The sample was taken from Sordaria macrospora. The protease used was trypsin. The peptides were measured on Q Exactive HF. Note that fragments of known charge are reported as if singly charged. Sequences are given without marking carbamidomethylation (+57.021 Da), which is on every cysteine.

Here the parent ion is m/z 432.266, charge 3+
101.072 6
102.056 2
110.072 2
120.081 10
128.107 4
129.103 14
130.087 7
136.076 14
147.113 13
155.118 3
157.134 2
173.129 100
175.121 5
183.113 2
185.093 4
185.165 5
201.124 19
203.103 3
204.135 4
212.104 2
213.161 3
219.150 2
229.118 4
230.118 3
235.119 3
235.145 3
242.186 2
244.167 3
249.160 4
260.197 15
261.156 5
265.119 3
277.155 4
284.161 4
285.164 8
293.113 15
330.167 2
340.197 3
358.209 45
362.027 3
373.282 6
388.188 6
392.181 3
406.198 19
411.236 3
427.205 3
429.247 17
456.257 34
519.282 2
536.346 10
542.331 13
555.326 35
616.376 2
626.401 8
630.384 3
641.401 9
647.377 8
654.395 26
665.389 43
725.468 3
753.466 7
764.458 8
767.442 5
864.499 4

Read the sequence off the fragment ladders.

The 3+ precursor at m/z 432.266 corresponds to a neutral mass of 1293.776 Da.

y-ion series, C-terminus onward, starting at 19.018 (water plus a proton):
y1 147.113: +128.095 = K
y2 204.135: +57.022 = G
y3 261.156: +57.021 = G
y4 358.209: +97.053 = P
y5 429.247: +71.038 = A
y6 542.331: +113.084 = L/I
y7 641.401: +99.070 = V
The gap from the last y ion to the whole peptide (MH+) is 653.38, which corresponds to a gap, not read here

b series, read from the N-terminus, starting from a proton (1.007):
b(n) 456.257: +455.250 = a gap, not read here
b(n) 555.326: +99.069 = V
b(n) 654.395: +99.069 = V
b(n) 753.466: +99.071 = V

Together the steps give [gap 455.250]VVVLAPGGK, with each open stretch written as its mass. L stands for leucine or isoleucine, which have the same mass.

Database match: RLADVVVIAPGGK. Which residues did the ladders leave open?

455.250 Da is RLAD, whose residues add up to 455.249.
Whole peptide: calculated 1293.777 Da, measured 1293.776.

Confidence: 99%
What each peak is: 147.113 [y1 +K], 204.135 [y2 +G], 261.156 [y3 +G], 358.209 [y4 +P], 429.247 [y5 +A], 542.331 [y6 +I], 641.401 [y7 +V], 456.257 [b4], 555.326 [b5 +V], 654.395 [b6 +V], 753.466 [b7 +V], 129.103 [y1-18], 130.087 [y1-17], 340.197 [y4-18], 626.401 [a6], 725.468 [a7], 212.104 [int PGG]